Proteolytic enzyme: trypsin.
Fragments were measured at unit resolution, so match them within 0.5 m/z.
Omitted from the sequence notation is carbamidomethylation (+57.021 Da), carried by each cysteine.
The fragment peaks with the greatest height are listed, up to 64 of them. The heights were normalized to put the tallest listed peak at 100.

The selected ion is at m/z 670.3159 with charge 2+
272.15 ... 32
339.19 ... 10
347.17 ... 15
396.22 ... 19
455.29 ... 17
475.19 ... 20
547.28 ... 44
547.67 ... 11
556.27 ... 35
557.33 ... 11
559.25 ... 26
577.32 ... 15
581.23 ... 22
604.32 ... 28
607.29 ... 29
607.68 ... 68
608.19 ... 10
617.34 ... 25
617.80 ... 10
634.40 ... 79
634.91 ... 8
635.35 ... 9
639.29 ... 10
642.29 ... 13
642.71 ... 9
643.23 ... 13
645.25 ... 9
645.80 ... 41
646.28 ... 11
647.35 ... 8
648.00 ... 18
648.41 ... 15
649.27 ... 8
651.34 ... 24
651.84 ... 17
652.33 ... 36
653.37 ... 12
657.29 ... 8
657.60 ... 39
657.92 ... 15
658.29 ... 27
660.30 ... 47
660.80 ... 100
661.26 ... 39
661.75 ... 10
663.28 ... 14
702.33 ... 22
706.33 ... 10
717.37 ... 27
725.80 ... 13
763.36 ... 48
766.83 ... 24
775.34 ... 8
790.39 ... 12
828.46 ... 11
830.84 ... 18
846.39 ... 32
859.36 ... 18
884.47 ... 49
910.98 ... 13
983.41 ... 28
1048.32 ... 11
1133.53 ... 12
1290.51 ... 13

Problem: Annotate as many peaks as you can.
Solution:
| m/z | ion |
|---|---|
| 547.28 | y(4) |
| 634.40 | y(5) +S |
| 763.36 | y(6) +E |
| 983.41 | y(8) +GY |
| 556.27 | y(9)²⁺ +Q |
| 577.32 | b(5) |
| 706.33 | b(6) +E |
| 617.34 | y(5)-NH3 |
| 339.19 | b(3)-H2O |
| 396.22 | b(4)-H2O |
| 559.25 | b(5)-H2O |
| 775.34 | b(7)-H2O |

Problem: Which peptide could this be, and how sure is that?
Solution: EVQGYESPQFR (firm)

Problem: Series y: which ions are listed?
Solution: y4, y5, y6, y8 and y9.

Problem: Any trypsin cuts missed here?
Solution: Missed sites: 0.

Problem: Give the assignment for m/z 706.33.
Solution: m/z 706.33 is labelled b(6), which refers to the first 6 residues (EVQGYE), charge 1+.